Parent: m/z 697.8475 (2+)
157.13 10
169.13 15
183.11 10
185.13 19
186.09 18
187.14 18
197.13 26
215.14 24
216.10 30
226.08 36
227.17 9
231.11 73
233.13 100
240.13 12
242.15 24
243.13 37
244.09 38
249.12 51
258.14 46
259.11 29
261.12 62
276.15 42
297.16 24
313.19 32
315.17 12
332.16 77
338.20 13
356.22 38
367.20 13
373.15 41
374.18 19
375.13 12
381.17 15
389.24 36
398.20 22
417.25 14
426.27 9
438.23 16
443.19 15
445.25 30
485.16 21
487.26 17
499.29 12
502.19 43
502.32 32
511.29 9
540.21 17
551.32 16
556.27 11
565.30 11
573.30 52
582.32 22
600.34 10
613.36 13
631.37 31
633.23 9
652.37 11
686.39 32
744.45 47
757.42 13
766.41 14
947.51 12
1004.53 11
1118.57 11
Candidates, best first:
#1 EFNEMLELIEK (confidence 50%)
#2 EFNEMIELIEK (confidence 50%)
Ions assigned (top candidate): 249.12 [a2]; 258.14 [y2-H2O]; 259.11 [b2-H2O]; 276.15 [y2]; 356.22 [internal LEL]; 373.15 [b3-H2O]; 374.18 [internal EML]; 375.13 [internal NEM]; 389.24 [y3]; 487.26 [internal MLEL]; 502.19 [b4-H2O]; 502.32 [y4]; 613.36 [y5-H2O]; 631.37 [y5]; 633.23 [b5-H2O]; 744.45 [y6]; 1004.53 [y8]; 1118.57 [y9]

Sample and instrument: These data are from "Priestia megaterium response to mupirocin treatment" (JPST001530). Sample source (organism): Priestia megaterium NBRC 15308 = ATCC 14581. Sample details: strain: NBRC 15308 (ATCC 14581). Peptides were generated by digestion with trypsin. Data were collected on Q Exactive.